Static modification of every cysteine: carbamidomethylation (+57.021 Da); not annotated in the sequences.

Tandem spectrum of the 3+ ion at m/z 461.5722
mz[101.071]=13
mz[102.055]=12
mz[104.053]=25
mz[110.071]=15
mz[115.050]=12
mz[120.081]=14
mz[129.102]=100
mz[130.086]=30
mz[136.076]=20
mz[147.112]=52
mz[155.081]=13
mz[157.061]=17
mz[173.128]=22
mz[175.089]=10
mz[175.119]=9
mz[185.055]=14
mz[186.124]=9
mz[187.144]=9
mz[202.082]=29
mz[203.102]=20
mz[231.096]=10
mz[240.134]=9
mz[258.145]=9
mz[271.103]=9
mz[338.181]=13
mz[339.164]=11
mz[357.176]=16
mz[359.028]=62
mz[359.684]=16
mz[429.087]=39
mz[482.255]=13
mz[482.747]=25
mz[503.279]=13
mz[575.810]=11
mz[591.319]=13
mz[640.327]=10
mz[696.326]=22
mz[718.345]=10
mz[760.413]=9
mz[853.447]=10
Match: SNSIQNHVDLQK
Confidence in the match: 0.90
PTMs: none | Chemical formula: C57H95N19O21 | Mass error: -0.2 ppm | From protein: Hydroxymethylglutaryl-CoA synthase (100116401, A0A7M7HBR4) | Taxon: Nasonia vitripennis | Precursor neutral mass: 1381.695 Da | Residues the ladder does not order: S1-N2, S3-Q5, N6-V8, D9-Q11
Peak labels: immonium Q = 101.071, immonium H = 110.071, y1-H2O = 129.102, y1-NH3 = 130.086, y1 = 147.112, b2-NH3 = 185.055, b2 = 202.082, y2-NH3 = 258.145, b3-H2O = 271.103, int DLQ = 357.176, y8-H2O++ = 482.255, y8-NH3++ = 482.747, y4 = 503.279, y10++ = 591.319, y7 = 853.447

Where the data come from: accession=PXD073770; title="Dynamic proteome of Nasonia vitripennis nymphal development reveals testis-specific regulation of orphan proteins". Sample source (organism): Nasonia vitripennis. Peptides were generated by digestion with trypsin. Acquisition instrument: Q Exactive HF.